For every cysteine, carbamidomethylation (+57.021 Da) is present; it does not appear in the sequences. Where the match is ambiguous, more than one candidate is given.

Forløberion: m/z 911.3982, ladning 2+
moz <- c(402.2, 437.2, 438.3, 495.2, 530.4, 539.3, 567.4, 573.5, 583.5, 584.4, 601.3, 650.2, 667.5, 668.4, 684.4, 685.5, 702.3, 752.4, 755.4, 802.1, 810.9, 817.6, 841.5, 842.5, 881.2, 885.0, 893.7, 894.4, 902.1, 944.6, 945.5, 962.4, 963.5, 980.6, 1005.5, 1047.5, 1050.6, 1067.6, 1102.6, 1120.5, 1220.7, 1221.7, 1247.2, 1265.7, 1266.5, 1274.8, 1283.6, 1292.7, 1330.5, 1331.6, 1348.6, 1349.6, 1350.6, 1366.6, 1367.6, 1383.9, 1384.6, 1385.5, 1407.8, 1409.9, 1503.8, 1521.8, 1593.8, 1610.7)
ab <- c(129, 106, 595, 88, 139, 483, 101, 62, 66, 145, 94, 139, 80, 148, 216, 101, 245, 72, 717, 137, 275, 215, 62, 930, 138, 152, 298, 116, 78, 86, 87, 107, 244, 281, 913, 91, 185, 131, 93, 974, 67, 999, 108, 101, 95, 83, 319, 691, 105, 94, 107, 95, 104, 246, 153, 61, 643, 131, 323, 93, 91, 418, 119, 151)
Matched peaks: y4 438.3, y5 +T 539.3, y6 +E 668.4, y7 +S 755.4, y8 +S 842.5, y9 +Y 1005.5, y10 +D 1120.5, y11 +T 1221.7, y12 +A 1292.7, y13 +D 1407.8, y14 +N 1521.8, y15++ +V 810.9, b5 530.4, b6 +A 601.3, b7 +T 702.3, b8 +D 817.6, b9 +Y 980.6, b10 +S 1067.6, b12 +SE 1283.6, b13 +T 1384.6, b15 +PE 1610.7, y10-H2O 1102.6, y14-H2O 1503.8, y14-H2O++ 752.4, b6-H2O 583.5, b6-NH3 584.4, b7-H2O 684.4, b9-H2O 962.4, b9-NH3 963.5, b10-NH3 1050.6, b12-NH3 1266.5, b13-H2O 1366.6, b15-NH3 1593.8, a6 573.5, b13 isotope 1385.5
Call: SNVNDATDYSSETPEGK(+8)
Probability correct: 0.99
Bond coverage: 13 of 16 | Taxon: Staphylococcus aureus | Measured neutral mass: 1820.782 Da | Order taken from the database: S1-N2, P14-E15, G16-K17

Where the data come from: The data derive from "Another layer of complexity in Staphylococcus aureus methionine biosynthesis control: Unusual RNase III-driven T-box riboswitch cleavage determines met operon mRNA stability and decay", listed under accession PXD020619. The sample was prepared from Staphylococcus aureus subsp. aureus str. Newman. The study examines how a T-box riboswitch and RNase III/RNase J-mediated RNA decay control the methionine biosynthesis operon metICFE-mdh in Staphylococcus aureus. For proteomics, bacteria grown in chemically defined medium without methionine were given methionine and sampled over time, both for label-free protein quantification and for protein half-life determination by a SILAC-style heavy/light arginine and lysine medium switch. The digest was prepared with trypsin. The fragments were produced by CID. Expect fragment mass errors of up to 0.5 m/z.